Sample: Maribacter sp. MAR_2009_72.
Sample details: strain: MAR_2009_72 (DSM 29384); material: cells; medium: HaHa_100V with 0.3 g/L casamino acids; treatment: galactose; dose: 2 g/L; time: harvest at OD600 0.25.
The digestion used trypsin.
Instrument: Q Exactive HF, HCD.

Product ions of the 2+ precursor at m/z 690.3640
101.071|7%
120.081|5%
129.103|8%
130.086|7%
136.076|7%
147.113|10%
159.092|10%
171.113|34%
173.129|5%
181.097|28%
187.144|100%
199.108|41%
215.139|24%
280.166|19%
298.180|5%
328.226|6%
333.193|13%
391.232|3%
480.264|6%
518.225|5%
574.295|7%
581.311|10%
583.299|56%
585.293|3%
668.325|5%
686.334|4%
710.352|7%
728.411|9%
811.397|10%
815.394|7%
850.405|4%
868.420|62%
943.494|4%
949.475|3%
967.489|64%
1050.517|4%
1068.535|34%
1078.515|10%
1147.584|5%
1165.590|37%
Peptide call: TLPTVGTETFWK
Estimated confidence: 99%
Could also be: n/a
Calculated mass: 1378.7133 Da
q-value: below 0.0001
Neutral mass: 1378.713 Da
Annotation: immonium F at 120.08, y1-H2O at 129.10, y1-NH3 at 130.09, y1 at 147.11, immonium W at 159.09, int(PT-CO) at 171.11, int(PT-H2O) at 181.10, a2 at 187.14, int(PT) at 199.11, b2 at 215.14, y2 at 333.19, y3 at 480.26, y10-H2O 2+ at 574.30, y4 at 581.31, y10 2+ at 583.30, int(PTVGTE) at 585.29, y5 at 710.35, y6 at 811.40, y7-H2O at 850.41, y7 at 868.42, y8-H2O at 949.48, y8 at 967.49, y9 at 1068.54, y10-H2O at 1147.58, y10 at 1165.59